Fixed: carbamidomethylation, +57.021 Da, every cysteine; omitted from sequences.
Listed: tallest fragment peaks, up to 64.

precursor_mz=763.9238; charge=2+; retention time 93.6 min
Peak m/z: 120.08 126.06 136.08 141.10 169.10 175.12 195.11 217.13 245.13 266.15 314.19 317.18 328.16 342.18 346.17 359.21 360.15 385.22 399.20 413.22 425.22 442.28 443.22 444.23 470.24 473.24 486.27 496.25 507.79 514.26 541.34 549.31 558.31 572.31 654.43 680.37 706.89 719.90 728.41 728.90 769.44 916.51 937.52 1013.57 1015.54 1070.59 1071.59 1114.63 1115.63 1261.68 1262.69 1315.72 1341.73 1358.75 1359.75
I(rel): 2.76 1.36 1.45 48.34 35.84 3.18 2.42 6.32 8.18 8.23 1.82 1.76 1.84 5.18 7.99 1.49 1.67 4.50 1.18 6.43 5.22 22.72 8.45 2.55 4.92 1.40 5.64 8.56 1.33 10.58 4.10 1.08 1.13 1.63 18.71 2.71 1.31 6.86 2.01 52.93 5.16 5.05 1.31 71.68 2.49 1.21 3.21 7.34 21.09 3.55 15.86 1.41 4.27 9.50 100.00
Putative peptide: APPFTPFDLVPLGR
Conf.: 99%
Calculated monoisotopic mass: 1525.8293 Da
Intensity explained: 58%
Neutral mass: 1525.833 Da
Annotated peaks: [(1013.57, "y9"), (141.10, "a2"), (169.10, "b2"), (442.28, "y4"), (654.43, "y6"), (514.26, "b5"), (1358.75, "y12"), (496.25, "b5-18"), (266.15, "b3"), (245.13, "int PF"), (346.17, "int PFT"), (1114.63, "y10"), (719.90, "y13-17^2+"), (413.22, "b4"), (217.13, "int PF-28"), (486.27, "a5"), (342.18, "int PPF"), (769.44, "y7"), (916.51, "y8"), (385.22, "a4"), (1341.73, "y12-17"), (541.34, "y5"), (1261.68, "y11"), (175.12, "y1"), (195.11, "int PP"), (728.41, "y13^2+"), (328.16, "int PFT-18"), (360.15, "int PFD"), (572.31, "int PFDLV"), (473.24, "int PFDL"), (549.31, "y10-17^2+")]

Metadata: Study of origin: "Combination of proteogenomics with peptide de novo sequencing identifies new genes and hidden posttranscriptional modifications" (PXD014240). The biological source of the sample is Sordaria macrospora. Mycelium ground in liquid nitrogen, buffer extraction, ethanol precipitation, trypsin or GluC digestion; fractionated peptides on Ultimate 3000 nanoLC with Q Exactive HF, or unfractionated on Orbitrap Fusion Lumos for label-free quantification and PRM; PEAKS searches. The sample: strain: R19027 (wild type); genotype: wild type; genome: PRJNA391581; material: mycelium; time: 7 days; medium: BMM liquid medium; method: trypsin digestion, pH 8. The sample was digested using trypsin.